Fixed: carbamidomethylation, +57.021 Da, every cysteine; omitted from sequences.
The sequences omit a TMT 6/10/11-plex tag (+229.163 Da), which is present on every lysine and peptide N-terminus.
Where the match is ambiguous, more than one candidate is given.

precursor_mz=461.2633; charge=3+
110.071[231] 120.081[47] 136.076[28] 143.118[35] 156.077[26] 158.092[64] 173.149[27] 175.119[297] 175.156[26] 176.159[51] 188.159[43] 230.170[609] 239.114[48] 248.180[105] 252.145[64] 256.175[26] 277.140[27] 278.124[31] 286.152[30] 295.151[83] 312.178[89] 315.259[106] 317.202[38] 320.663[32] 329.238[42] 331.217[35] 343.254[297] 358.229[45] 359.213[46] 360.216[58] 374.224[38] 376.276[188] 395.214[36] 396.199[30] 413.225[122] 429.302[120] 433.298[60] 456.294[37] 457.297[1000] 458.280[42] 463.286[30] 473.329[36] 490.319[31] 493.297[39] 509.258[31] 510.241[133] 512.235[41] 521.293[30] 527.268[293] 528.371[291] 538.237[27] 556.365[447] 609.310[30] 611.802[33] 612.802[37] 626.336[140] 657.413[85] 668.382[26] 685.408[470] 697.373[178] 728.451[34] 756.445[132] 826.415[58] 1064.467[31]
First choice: LNVEAVNTHR, probability 99%
Formula: C56[13C]4H101N18[15N]O18
Monoisotopic mass: 1380.7677 Da
Precursor mass error: +0.3 ppm
Matched intensity: 78%
Measured neutral mass: 1380.768 Da
Order taken from the database: none
Peak assignments: immonium H 110.071 | y1-NH3 158.092 | y1 175.119 | cleaved tag 230.170 | int. TH 239.114 | y2-NH3 295.151 | y2 312.178 | a1 315.259 | b1 343.254 | y3-H2O 395.214 | y3-NH3 396.199 | y3 413.225 | a2 429.302 | b2 457.297 | y4-H2O 509.258 | y4-NH3 510.241 | y4 527.268 | a3 528.371 | b3 556.365 | y5-NH3 609.310 | y5 626.336 | a4 657.413 | b4-NH3 668.382 | b4 685.408 | y6 697.373 | a5 728.451 | b5 756.445 | y7 826.415

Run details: Biological source: Sus scrofa domesticus. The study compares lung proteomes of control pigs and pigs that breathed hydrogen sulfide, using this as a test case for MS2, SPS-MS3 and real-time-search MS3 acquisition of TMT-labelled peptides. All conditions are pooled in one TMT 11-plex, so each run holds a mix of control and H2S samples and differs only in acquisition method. Conditions of this sample: material: lung tissue; tmt mix: control and hydrogen sulfide inhalation lung samples; fraction: fraction 4. The protease here was trypsin. MS instrument: Orbitrap Fusion Lumos | fragmentation: HCD.